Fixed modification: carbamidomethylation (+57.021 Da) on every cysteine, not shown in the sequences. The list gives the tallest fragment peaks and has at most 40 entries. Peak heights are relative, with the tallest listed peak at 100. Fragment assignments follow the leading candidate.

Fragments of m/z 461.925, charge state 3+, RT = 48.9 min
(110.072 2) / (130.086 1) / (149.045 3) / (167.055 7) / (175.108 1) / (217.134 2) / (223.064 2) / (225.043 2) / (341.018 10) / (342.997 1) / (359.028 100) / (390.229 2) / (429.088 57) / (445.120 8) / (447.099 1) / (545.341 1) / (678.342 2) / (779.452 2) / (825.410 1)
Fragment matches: {"110.072": "imm(H)", "175.108": "a2", "390.229": "y7++", "545.341": "y5", "779.452": "y7"}
Peptide: TTTSTIPHSIIGR
Estimated probability: 0.60
Lower-ranked matches: something else (prob. 0.40)
Neutral mass: 1382.753 Da

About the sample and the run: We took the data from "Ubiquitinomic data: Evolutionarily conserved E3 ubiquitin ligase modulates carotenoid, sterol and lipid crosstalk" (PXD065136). The analysed material came from Phaffia rhodozyma. The sample: strain: CBS 6938; genotype: wild type; material: cells; time: 12 h culture; extract: K-ε-GG ubiquitin remnant peptide enrichment. Protein cleavage by trypsin. These are HCD spectra acquired on Q Exactive HF-X.